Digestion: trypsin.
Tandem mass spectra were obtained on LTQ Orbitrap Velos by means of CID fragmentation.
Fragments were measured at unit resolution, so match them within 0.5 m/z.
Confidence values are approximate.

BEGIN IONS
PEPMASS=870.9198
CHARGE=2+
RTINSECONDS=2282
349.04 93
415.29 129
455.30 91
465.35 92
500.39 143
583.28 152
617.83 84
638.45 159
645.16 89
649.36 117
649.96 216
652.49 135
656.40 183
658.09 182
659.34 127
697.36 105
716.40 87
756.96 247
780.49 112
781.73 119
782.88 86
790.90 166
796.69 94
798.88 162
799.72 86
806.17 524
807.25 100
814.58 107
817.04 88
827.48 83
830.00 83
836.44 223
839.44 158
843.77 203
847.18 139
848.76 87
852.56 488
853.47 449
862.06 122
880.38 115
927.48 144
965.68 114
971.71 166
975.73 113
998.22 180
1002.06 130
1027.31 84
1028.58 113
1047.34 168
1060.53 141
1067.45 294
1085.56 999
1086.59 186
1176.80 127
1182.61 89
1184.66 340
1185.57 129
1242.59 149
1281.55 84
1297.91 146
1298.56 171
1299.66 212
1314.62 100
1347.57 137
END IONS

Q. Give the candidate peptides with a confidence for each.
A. LDTLNVGTM(+15.99)SQTDTTK 0.99

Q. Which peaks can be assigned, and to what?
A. 415.29 a(4); 638.45 b(6)-H2O; 649.96 y(12)++; 656.40 b(6); 756.96 y(14)++; 780.49 y(7); 814.58 b(8) or y(15)++; 862.06 prec-H2O++; 927.48 y(8); 1028.58 y(9); 1085.56 y(10); 1086.59 y(10) iso1; 1176.80 b(11); 1184.66 y(11); 1185.57 y(11) iso1; 1298.56 y(12)

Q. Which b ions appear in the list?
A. b6 and b11.